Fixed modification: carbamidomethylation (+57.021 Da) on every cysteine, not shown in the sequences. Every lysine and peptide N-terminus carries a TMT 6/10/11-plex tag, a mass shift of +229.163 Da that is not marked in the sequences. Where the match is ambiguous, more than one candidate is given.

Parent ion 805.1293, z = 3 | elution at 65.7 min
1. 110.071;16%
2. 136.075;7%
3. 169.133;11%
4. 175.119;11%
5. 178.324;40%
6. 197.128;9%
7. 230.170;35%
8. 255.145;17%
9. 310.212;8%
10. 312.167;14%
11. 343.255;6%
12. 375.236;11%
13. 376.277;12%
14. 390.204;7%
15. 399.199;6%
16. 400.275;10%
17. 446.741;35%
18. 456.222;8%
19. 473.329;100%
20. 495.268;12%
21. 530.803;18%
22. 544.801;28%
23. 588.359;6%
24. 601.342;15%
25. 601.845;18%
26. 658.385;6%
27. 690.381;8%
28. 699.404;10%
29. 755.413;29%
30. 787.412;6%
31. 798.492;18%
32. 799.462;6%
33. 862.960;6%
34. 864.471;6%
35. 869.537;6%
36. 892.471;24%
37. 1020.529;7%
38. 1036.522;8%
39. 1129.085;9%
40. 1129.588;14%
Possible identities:
1) VAPEEHPVLLTEAPLN(deam)PK: confident
PTMs: deamidation on N16; Formula: C105[13C]8H183N23[15N]2O32; Calculated mass: 2412.3670 Da; Precursor mass error: -0.4 ppm; Share of listed intensity explained: 65%; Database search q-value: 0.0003; Precursor neutral mass: 2412.366 Da
Marked peaks:
Imm-H: 110.071
internal-PV-CO: 169.133
internal-PV: 197.128
tag ion: 230.170
internal-PVL: 310.212
y1: 376.277
b2: 400.275
b6++: 446.741
y2: 473.329
b7++: 495.268
b8++: 544.801
y3: 588.359
b9++: 601.342
b9++ iso1: 601.845
b11-H2O++: 699.404
b5: 755.413
y5: 798.492
p-NH3+++: 799.462
y6: 869.537
b6: 892.471

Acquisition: Material from Homo sapiens was analysed. Protease for the digest: trypsin. Data were collected with HCD fragmentation on Orbitrap Fusion Lumos.